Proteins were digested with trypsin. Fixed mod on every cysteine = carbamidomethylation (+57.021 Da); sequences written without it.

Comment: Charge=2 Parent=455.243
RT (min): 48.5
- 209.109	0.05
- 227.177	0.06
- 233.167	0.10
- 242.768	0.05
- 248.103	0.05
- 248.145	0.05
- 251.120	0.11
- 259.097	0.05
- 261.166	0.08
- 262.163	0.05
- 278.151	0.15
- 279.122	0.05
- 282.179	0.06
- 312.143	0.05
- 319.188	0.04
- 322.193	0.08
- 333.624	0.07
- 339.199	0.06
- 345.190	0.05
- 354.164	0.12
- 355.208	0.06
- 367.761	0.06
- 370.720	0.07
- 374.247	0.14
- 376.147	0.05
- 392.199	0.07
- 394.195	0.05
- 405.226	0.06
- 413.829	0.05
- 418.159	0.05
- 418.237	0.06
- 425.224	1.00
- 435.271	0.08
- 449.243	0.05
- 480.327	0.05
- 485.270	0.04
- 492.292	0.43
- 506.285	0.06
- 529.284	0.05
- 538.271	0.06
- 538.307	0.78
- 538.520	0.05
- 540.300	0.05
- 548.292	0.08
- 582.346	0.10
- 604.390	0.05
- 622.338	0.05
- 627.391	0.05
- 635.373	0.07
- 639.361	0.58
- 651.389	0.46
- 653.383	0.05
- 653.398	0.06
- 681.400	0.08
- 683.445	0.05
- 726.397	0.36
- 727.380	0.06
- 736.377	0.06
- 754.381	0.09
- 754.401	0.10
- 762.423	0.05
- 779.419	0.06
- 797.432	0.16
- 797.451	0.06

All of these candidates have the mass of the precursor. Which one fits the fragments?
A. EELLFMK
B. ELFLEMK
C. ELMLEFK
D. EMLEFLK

A.

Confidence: 95%
Peak assignments: 259.097 (b2), 278.151 (y2), 354.164 (b3-H2O), 374.247 (LLF internal), 392.199 (LFM internal), 425.224 (y3), 485.270 (b4), 538.307 (y4), 651.389 (y5), 762.423 (y6-H2O)